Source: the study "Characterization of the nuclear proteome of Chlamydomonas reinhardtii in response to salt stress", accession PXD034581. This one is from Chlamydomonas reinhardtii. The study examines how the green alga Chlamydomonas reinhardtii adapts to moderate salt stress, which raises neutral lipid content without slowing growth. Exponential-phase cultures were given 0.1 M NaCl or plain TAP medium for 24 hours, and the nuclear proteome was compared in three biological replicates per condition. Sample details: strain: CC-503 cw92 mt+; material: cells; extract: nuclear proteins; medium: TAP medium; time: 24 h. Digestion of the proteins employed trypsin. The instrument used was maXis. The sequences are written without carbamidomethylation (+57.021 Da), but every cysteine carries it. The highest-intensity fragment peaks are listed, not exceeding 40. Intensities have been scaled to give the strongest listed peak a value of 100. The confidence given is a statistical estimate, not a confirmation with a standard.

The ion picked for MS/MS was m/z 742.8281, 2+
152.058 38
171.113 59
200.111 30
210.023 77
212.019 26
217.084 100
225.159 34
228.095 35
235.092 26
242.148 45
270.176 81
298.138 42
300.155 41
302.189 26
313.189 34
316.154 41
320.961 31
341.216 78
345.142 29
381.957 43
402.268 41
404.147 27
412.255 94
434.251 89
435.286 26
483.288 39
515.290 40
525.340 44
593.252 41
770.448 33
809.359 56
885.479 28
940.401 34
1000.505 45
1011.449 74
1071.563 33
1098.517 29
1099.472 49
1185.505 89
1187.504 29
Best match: ADISSAMMEDKMR (strong)
Mods: none | Error: -3.5 ppm | Bond coverage: 5 of 12 | Protein match: Uncharacterized protein (CHLRE_06g273450v5, A0A2K3DNJ9) | Position in protein: 283-295 | Precursor neutral mass: 1483.642 Da
Marked peaks:
152.058 38 ?
171.113 59 ?
200.111 30 ?
210.023 77 ?
212.019 26 ?
217.084 100 ?
225.159 34 ?
228.095 35 ?
235.092 26 ?
242.148 45 ?
270.176 81 ?
298.138 42 ?
300.155 41 b3
302.189 26 ?
313.189 34 ?
316.154 41 ?
320.961 31 ?
341.216 78 ?
345.142 29 ?
381.957 43 ?
402.268 41 ?
404.147 27 ?
412.255 94 ?
434.251 89 y3
435.286 26 ?
483.288 39 ?
515.290 40 ?
525.340 44 ?
593.252 41 y10^2+
770.448 33 ?
809.359 56 y6
885.479 28 ?
940.401 34 y7
1000.505 45 ?
1011.449 74 y8
1071.563 33 ?
1098.517 29 ?
1099.472 49 ?
1185.505 89 y10
1187.504 29 ?